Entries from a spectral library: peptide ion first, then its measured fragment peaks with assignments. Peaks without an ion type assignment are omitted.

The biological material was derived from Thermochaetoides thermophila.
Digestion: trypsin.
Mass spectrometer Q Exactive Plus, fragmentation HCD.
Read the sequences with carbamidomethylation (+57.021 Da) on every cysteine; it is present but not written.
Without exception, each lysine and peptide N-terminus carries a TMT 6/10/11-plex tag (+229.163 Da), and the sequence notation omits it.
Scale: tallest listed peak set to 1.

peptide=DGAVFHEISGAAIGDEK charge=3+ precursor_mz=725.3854
<110.071, 0.403> "immonium H"
<230.170, 0.210> "whole tag"
<376.275, 0.225> "y1"
<428.728, 0.457> "b6++"
<473.254, 0.074> "b3"
<493.249, 1.000> "b7++"
<505.317, 0.273> "y2"
<549.792, 0.205> "b8++"
<572.323, 0.286> "b4"
<584.302, 0.099> "b9-H2O++"
<593.308, 0.113> "b9++"
<612.814, 0.138> "b10-H2O++"
<620.347, 0.178> "y3"
<621.819, 0.213> "b10++"
<677.365, 0.586> "y4"
<692.855, 0.198> "b12++"
<719.391, 0.745> "b5"
<790.450, 0.297> "y5"
<856.449, 0.083> "b6"
<861.487, 0.227> "y6"
<932.524, 0.090> "y7"
<989.546, 0.154> "y8"
<1076.576, 0.333> "y9"
<1189.660, 0.106> "y10"
Reliability: high